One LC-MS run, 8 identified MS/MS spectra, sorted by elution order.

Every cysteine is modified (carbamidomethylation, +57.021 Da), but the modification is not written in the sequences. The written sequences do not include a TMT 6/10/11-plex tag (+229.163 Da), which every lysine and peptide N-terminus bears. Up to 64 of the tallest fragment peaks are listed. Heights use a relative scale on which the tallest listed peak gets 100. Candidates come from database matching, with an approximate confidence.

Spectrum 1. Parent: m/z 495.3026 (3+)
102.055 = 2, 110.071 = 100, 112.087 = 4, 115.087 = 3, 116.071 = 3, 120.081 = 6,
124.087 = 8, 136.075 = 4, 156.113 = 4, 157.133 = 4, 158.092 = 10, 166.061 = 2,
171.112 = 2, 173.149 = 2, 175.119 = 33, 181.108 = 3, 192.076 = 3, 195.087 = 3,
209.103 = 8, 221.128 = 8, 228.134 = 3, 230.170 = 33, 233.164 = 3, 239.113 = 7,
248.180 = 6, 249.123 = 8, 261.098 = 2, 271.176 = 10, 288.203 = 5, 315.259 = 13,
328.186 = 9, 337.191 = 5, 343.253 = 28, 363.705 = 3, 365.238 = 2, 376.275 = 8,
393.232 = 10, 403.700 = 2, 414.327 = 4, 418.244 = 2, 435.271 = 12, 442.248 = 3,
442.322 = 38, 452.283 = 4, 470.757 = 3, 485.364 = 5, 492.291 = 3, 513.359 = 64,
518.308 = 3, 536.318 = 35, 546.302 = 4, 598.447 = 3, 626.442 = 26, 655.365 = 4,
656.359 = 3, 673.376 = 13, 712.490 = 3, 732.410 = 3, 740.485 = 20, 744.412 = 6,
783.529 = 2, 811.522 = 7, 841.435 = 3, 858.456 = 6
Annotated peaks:
m/z 175.12: y1
m/z 288.20: y2
m/z 435.27: y3
m/z 536.32: y4
m/z 673.38: y5
m/z 337.19: y5++
m/z 744.41: y6
m/z 858.46: y7
m/z 343.25: b1
m/z 442.32: b2
m/z 513.36: b3
m/z 626.44: b4
m/z 740.49: b5
m/z 811.52: b6
m/z 158.09: y1-NH3
m/z 271.18: y2-NH3
m/z 418.24: y3-NH3
m/z 518.31: y4-H2O
m/z 655.37: y5-H2O
m/z 328.19: y5-H2O++
m/z 363.71: y6-H2O++
m/z 841.44: y7-NH3
m/z 315.26: a1
m/z 414.33: a2
m/z 485.36: a3
m/z 598.45: a4
m/z 712.49: a5
m/z 783.53: a6
m/z 171.11: internal VA
m/z 181.11: internal AH-CO
m/z 209.10: internal AH
m/z 221.13: internal TF-CO
m/z 228.13: internal LN
m/z 239.11: internal HT
m/z 249.12: internal TF
m/z 110.07: imm(H)
m/z 112.09: imm(R-NH3)
m/z 120.08: imm(F)
m/z 230.17: cleaved tag
Interpretation: IVALNAHTFLR, firm, 99%
Elemental formula: C66[13C]4H115N18[15N]O16
Order taken from the database: none

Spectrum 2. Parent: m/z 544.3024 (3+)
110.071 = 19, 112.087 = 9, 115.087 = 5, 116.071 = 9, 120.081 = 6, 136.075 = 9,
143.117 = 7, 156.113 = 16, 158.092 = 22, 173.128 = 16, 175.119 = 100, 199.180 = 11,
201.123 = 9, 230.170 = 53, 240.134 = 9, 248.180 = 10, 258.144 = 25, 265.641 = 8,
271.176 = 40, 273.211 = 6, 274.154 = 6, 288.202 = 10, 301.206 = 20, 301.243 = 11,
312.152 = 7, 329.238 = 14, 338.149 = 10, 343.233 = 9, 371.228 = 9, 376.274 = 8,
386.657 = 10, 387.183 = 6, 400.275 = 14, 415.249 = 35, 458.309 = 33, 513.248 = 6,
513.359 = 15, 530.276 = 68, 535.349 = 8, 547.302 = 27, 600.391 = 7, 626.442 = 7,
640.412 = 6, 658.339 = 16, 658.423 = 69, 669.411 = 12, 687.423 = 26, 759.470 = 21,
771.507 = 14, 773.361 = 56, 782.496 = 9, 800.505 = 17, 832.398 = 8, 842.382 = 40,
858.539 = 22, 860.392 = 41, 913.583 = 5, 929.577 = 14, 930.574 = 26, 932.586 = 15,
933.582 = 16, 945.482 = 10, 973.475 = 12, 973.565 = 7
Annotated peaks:
m/z 175.12: y1
m/z 288.20: y2
m/z 458.31: y4
m/z 658.42: y6
m/z 771.51: y7
m/z 858.54: y8
m/z 973.57: y9
m/z 301.21: b1
m/z 415.25: b2
m/z 530.28: b3
m/z 658.34: b4
m/z 773.36: b5
m/z 860.39: b6
m/z 973.48: b7
m/z 158.09: y1-NH3
m/z 271.18: y2-NH3
m/z 640.41: y6-H2O
m/z 513.25: b3-NH3
m/z 842.38: b6-H2O
m/z 273.21: a1
m/z 832.40: a6
m/z 945.48: a7
m/z 173.13: internal SL-CO
m/z 201.12: internal SL
m/z 240.13: internal ISG-H2O
m/z 258.14: internal ISG
m/z 371.23: internal LISG
m/z 112.09: imm(R-NH3)
m/z 230.17: cleaved tag
Interpretation: ANDQDSLISGILR, firm, 99%
Elemental formula: C66[13C]4H120N19[15N]O24
Order taken from the database: I8-S9, G10-I11

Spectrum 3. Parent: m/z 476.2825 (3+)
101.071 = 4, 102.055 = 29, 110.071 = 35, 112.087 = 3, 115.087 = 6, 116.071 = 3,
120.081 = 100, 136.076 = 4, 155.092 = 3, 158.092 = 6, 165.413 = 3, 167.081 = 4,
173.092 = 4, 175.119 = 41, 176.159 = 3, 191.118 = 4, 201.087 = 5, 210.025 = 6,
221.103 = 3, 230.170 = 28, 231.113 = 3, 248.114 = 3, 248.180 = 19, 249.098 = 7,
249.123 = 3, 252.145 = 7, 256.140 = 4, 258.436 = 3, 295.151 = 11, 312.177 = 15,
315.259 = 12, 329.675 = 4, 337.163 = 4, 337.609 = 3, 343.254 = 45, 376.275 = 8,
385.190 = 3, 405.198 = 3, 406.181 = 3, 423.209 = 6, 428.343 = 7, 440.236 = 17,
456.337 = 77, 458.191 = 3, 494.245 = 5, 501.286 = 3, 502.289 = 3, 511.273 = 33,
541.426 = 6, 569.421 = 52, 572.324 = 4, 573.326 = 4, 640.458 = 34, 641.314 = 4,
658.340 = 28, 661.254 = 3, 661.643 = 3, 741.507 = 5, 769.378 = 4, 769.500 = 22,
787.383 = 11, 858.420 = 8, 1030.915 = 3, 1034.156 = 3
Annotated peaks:
m/z 175.12: y1
m/z 312.18: y2
m/z 440.24: y3
m/z 511.27: y4
m/z 256.14: y4++
m/z 658.34: y5
m/z 329.68: y5++
m/z 787.38: y6
m/z 858.42: y7
m/z 343.25: b1
m/z 456.34: b2
m/z 569.42: b3
m/z 640.46: b4
m/z 769.50: b5
m/z 158.09: y1-NH3
m/z 295.15: y2-NH3
m/z 423.21: y3-NH3
m/z 494.25: y4-NH3
m/z 641.31: y5-NH3
m/z 769.38: y6-H2O
m/z 385.19: y6-H2O++
m/z 315.26: a1
m/z 428.34: a2
m/z 541.43: a3
m/z 741.51: a5
m/z 173.09: internal AE-CO
m/z 201.09: internal AE
m/z 337.16: internal AQH
m/z 101.07: imm(Q)
m/z 102.06: imm(E)
m/z 110.07: imm(H)
m/z 112.09: imm(R-NH3)
m/z 120.08: imm(F)
m/z 230.17: cleaved tag
Interpretation: LLLAEFAQHR, firm, 99%
Elemental formula: C63[13C]4H108N17[15N]O16
Order taken from the database: none

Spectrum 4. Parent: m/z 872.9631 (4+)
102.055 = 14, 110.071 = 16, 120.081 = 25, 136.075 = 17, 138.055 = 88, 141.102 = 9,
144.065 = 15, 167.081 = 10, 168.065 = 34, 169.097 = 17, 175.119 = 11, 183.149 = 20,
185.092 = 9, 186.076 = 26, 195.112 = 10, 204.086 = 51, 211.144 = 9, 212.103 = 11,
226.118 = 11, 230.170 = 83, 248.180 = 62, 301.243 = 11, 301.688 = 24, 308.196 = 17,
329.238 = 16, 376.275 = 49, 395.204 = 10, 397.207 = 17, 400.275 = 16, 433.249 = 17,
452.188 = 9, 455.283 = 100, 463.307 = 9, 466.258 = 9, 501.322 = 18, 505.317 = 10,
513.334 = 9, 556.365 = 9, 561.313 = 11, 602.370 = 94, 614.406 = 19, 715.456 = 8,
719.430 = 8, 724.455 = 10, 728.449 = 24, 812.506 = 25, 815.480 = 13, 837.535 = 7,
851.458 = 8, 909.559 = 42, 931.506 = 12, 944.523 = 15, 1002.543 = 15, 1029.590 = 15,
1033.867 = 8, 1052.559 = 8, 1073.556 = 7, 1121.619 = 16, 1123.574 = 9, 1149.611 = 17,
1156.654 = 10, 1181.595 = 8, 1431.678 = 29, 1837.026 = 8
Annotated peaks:
m/z 376.28: y1
m/z 505.32: y2
m/z 602.37: y3
m/z 301.69: y3++
m/z 715.46: y4
m/z 812.51: y5
m/z 909.56: y6
m/z 455.28: y6++
m/z 1029.59: y14++
m/z 329.24: b1
m/z 400.28: b2
m/z 501.32: b3
m/z 614.41: b4
m/z 728.45: b5
m/z 815.48: b6
m/z 944.52: b7
m/z 1073.56: b8
m/z 1431.68: b11
m/z 1181.60: b17++
m/z 301.24: a1
m/z 183.15: internal PL-CO
m/z 195.11: internal PP
m/z 211.14: internal PL
m/z 308.20: internal PPL
m/z 719.43: internal PTYK
m/z 931.51: internal PPTYKD
m/z 102.06: imm(E)
m/z 120.08: imm(F)
m/z 136.08: imm(Y)
m/z 230.17: cleaved tag
Interpretation: VATLNSEEENDPPTYKDAFPPLPEK, firm, 99%
Elemental formula: C149[13C]12H249N32[15N]3O50
Order taken from the database: E9-D11, P12-D17, A18-F19

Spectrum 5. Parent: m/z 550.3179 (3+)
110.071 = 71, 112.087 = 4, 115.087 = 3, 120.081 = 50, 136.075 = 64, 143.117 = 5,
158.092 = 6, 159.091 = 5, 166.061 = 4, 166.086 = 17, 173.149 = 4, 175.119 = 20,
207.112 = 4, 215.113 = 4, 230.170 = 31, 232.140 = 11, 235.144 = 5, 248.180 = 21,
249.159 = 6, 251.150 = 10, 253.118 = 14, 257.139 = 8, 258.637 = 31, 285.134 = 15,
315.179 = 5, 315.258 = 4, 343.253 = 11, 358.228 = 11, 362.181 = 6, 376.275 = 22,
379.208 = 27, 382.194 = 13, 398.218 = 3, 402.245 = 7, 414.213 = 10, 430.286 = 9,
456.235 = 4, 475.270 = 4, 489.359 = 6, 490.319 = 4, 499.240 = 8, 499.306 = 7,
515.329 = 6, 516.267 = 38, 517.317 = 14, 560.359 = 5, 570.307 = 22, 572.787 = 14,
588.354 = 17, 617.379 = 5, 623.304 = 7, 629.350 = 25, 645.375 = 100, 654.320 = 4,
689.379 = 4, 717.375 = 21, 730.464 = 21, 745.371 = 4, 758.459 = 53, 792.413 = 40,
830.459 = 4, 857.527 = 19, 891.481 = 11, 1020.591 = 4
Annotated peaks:
m/z 175.12: y1
m/z 232.14: y2
m/z 379.21: y3
m/z 516.27: y4
m/z 258.64: y4++
m/z 629.35: y5
m/z 315.18: y5++
m/z 792.41: y6
m/z 891.48: y7
m/z 343.25: b1
m/z 430.29: b2
m/z 517.32: b3
m/z 588.35: b4
m/z 645.38: b5
m/z 758.46: b6
m/z 857.53: b7
m/z 1020.59: b8
m/z 158.09: y1-NH3
m/z 215.11: y2-NH3
m/z 362.18: y3-NH3
m/z 499.24: y4-NH3
m/z 499.31: b3-H2O
m/z 315.26: a1
m/z 560.36: a4
m/z 617.38: a5
m/z 730.46: a6
m/z 251.15: internal LH
m/z 257.14: internal HF-CO
m/z 285.13: internal HF
m/z 398.22: internal LHF
m/z 414.21: internal YLH
m/z 110.07: imm(H)
m/z 112.09: imm(R-NH3)
m/z 120.08: imm(F)
m/z 136.08: imm(Y)
m/z 230.17: cleaved tag
Interpretation: LSSAGLVYLHFGR, firm, 99%
Elemental formula: C74[13C]4H122N19[15N]O19
Order taken from the database: none

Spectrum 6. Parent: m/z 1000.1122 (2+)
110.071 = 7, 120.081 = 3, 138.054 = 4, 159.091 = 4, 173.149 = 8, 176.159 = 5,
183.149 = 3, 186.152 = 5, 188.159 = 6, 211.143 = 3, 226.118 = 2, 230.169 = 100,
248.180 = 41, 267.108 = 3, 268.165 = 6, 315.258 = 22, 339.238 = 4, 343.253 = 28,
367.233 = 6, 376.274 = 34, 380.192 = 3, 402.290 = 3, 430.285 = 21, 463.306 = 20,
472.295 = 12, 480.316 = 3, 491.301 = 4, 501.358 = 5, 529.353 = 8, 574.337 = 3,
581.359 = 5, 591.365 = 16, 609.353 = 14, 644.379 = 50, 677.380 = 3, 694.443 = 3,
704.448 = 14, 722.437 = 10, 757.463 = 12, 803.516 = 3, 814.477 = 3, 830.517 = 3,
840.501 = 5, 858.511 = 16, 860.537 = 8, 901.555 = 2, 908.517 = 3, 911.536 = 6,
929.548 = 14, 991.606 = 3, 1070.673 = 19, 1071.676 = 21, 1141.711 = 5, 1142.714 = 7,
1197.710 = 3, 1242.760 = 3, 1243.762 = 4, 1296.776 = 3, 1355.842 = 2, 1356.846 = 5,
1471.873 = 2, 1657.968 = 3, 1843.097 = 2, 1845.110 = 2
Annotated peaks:
m/z 376.27: y1
m/z 463.31: y2
m/z 591.37: y3
m/z 704.45: y4
m/z 803.52: y5
m/z 860.54: y6
m/z 1070.67: y8
m/z 1141.71: y9
m/z 1242.76: y10
m/z 1355.84: y11
m/z 343.25: b1
m/z 430.29: b2
m/z 529.35: b3
m/z 644.38: b4
m/z 757.46: b5
m/z 858.51: b6
m/z 929.55: b7
m/z 574.34: y3-NH3
m/z 840.50: b6-H2O
m/z 911.54: b7-H2O
m/z 315.26: a1
m/z 402.29: a2
m/z 501.36: a3
m/z 830.52: a6
m/z 901.56: a7
m/z 991.61: precursor-NH3++
m/z 183.15: internal PL-CO
m/z 211.14: internal PL
m/z 268.17: internal PLG
m/z 367.23: internal PLGV
m/z 480.32: internal PLGVL
m/z 230.17: cleaved tag
m/z 1071.68: y8 isotope
m/z 1142.71: y9 isotope
m/z 1243.76: y10 isotope
Interpretation: LSVDLTAPLGVLQSK, firm, 99%
Elemental formula: C85[13C]8H161N19[15N]2O26
Order taken from the database: P8-L9

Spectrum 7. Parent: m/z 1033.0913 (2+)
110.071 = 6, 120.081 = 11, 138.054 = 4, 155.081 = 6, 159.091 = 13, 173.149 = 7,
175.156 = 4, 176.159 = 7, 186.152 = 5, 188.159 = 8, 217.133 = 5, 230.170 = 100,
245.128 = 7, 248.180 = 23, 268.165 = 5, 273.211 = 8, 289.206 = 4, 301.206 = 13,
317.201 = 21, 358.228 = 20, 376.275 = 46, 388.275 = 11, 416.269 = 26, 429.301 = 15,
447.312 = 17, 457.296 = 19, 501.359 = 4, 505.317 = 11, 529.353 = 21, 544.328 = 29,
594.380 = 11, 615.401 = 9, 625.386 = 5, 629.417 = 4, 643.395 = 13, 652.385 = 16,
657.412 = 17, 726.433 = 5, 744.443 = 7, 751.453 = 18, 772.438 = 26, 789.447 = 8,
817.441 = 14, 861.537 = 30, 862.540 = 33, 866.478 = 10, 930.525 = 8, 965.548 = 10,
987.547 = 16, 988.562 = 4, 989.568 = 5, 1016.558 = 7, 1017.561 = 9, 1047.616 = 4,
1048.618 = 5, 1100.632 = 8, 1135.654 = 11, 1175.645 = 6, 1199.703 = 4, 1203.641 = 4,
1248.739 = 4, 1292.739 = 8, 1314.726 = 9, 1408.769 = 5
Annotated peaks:
m/z 376.28: y1
m/z 505.32: y2
m/z 652.39: y3
m/z 751.45: y4
m/z 866.48: y5
m/z 965.55: y6
m/z 1135.65: y8
m/z 1248.74: y9
m/z 1408.77: y10
m/z 317.20: b1
m/z 416.27: b2
m/z 529.35: b3
m/z 657.41: b4
m/z 817.44: b5
m/z 930.53: b6
m/z 987.55: b7
m/z 1100.63: b8
m/z 1199.70: b9
m/z 1314.73: b10
m/z 289.21: a1
m/z 388.28: a2
m/z 501.36: a3
m/z 629.42: a4
m/z 789.45: a5
m/z 120.08: imm(F)
m/z 230.17: cleaved tag
Interpretation: SVLQCLGIVDVFEK, firm, 99%
Elemental formula: C88[13C]8H159N19[15N]2O26S
Order taken from the database: none

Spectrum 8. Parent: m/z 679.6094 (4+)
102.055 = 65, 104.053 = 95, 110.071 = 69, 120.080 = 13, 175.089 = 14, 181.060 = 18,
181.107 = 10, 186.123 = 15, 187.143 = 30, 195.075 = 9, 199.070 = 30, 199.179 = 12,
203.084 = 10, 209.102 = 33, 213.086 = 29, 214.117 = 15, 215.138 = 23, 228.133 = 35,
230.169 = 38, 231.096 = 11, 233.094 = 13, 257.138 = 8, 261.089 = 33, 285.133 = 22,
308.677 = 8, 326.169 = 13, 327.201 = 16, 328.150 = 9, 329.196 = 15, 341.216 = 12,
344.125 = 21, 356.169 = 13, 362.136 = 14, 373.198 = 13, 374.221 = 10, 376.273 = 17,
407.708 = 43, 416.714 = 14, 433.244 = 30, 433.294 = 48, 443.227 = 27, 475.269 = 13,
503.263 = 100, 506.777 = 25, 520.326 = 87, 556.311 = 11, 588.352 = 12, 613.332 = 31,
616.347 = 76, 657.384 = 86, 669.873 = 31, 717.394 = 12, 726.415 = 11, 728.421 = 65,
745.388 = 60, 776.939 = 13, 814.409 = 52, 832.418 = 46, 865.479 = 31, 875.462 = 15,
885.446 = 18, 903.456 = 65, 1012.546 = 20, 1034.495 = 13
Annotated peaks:
m/z 376.27: y1
m/z 433.29: y2
m/z 520.33: y3
m/z 657.38: y4
m/z 329.20: y4++
m/z 728.42: y5
m/z 865.48: y6
m/z 433.24: y6++
m/z 1012.55: y7
m/z 506.78: y7++
m/z 556.31: y8++
m/z 613.33: y9++
m/z 669.87: y10++
m/z 726.42: y11++
m/z 776.94: y12++
m/z 374.22: b2
m/z 503.26: b3
m/z 616.35: b4
m/z 745.39: b5
m/z 832.42: b6
m/z 903.46: b7
m/z 1034.50: b8
m/z 814.41: b6-H2O
m/z 885.45: b7-H2O
m/z 475.27: a3
m/z 588.35: a4
m/z 717.39: a5
m/z 875.46: a7
m/z 175.09: internal AM-CO
m/z 181.11: internal HA-CO
m/z 186.12: internal NV-CO
m/z 187.14: internal TL-CO
m/z 203.08: internal AM
m/z 209.10: internal HA
m/z 213.09: internal ET-H2O
m/z 214.12: internal NV
m/z 215.14: internal TL
m/z 228.13: internal IN
m/z 231.10: internal ET
m/z 233.09: internal ME-CO
m/z 257.14: internal FH-CO
m/z 261.09: internal ME
m/z 285.13: internal FH
m/z 327.20: internal INV
m/z 341.22: internal LIN
m/z 344.13: internal MET-H2O
m/z 356.17: internal FHA
m/z 362.14: internal MET
m/z 102.06: imm(E)
m/z 104.05: imm(M)
m/z 110.07: imm(H)
m/z 120.08: imm(F)
m/z 230.17: cleaved tag
Interpretation: GSELESAMETLINVFHAHSGK, firm, 99%
Elemental formula: C113[13C]8H193N29[15N]2O37S
Order taken from the database: G1-S2

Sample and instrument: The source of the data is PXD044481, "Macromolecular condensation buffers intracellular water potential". Source organism: Mus musculus. Sample conditions: material: primary lung fibroblasts; tmt channels: control, hypoosmotic, hyperosmotic, low temperature, high temperature (duplicates) mixed in one run. Protein digestion was performed with trypsin. MS instrument: Q Exactive | fragmentation: HCD.